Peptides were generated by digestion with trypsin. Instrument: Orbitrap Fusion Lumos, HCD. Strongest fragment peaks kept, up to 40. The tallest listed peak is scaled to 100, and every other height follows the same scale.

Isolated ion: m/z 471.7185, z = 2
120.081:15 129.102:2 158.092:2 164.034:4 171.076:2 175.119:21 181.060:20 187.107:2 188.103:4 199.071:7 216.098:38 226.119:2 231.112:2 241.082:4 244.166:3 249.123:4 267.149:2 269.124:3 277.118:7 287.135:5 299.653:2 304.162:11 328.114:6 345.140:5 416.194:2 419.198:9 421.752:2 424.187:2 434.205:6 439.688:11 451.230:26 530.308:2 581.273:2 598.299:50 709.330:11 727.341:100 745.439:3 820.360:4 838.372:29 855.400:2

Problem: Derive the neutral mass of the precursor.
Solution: The expression (m/z − 1.00728) × 2 evaluates to 941.422 Da.

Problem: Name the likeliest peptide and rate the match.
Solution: SQEFFER
How sure: confident, 99%
Other possibilities: -

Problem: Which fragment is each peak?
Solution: 120.081 is immonium F, 158.092 is y1-NH3, 175.119 is y1, 188.103 is a2, 199.071 is b2-NH3, 216.098 is b2, 249.123 is EF-CO internal, 277.118 is EF internal, 287.135 is y2-NH3, 299.653 is y4²⁺, 304.162 is y2, 328.114 is b3-NH3, 345.140 is b3, 419.198 is y6-H2O²⁺, 424.187 is EFF internal, 434.205 is y3-NH3, 451.230 is y3, 581.273 is y4-NH3, 598.299 is y4, 709.330 is y5-H2O, 727.341 is y5, 838.372 is y6-NH3, 855.400 is y6

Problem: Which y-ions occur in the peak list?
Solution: y1, y2, y3, y4, y5 and y6.

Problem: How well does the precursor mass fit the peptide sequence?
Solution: theoretical_mz=471.7194; error=-2.0 ppm.

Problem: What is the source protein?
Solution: CCHC-type domain-containing protein (C24_LOCUS16492, A0A5S9XNB9), residues 166 to 172 (not unique: other genes encoding it, 4).